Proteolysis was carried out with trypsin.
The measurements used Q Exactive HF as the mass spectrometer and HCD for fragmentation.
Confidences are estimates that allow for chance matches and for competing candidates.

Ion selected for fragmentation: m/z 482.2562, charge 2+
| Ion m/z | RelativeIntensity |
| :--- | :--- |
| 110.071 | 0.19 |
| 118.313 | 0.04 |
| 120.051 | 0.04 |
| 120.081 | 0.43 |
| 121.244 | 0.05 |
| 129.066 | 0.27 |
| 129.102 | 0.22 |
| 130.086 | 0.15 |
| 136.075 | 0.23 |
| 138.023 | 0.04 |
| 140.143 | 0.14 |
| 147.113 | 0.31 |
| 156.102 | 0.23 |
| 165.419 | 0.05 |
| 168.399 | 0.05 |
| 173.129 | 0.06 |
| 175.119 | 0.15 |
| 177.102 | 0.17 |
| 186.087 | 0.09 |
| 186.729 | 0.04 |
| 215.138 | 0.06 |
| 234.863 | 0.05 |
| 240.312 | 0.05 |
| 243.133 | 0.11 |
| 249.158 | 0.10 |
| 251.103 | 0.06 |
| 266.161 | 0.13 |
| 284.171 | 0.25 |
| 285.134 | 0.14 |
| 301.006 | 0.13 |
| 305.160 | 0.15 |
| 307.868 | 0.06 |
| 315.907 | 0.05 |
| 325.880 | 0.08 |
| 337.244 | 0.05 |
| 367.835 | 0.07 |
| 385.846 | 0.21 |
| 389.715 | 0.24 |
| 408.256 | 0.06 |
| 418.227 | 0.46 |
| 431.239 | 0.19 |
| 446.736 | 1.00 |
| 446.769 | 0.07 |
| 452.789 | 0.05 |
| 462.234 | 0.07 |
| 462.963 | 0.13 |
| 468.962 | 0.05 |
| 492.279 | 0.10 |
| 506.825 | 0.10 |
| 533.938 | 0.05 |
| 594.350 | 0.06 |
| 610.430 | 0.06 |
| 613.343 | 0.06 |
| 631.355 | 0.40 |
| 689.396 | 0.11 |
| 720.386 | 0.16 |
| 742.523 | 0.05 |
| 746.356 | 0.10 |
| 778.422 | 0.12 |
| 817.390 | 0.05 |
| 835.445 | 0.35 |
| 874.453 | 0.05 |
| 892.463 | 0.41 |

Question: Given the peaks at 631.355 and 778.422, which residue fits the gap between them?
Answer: Difference 147.067, in line with phenylalanine (F) (residue mass 147.068).

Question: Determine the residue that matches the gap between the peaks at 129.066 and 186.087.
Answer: The distance between the peaks is 57.021, which fits the residue mass of glycine (G), 57.021.

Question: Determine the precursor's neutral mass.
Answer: 962.498 Da, obtained as 2 × (m/z − 1.00728).

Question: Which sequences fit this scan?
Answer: AGGFK(+72.02)FHK
Match probability: 0.90

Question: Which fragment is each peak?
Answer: 446.736: y7^2+, 418.227: y6^2+, 120.081: F immonium, 892.463: y7, 631.355: y4, 835.445: y6, 147.113: y1, 129.066: b2, 284.171: y2, 389.715: y5^2+, 129.102: y1-H2O, 431.239: y3, 110.071: H immonium, 130.086: y1-NH3, 285.134: int. FH, 266.161: y2-H2O, 778.422: y5, 186.087: b3, 462.234: int. GGFK(+72.02), 613.343: y4-H2O, 817.390: b7

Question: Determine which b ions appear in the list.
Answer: b2, b3 and b7.

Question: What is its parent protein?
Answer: Cysteine-rich protein 1 (LOC113216250, A0A9C6XW61, Frankliniella occidentalis), residues 26 to 33 (shared; other genes: 1).

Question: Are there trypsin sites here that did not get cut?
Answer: There are none.

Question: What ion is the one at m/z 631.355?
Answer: The identity of the m/z 631.355 peak is y4: the last 4 residues (KFHK), charge 1+.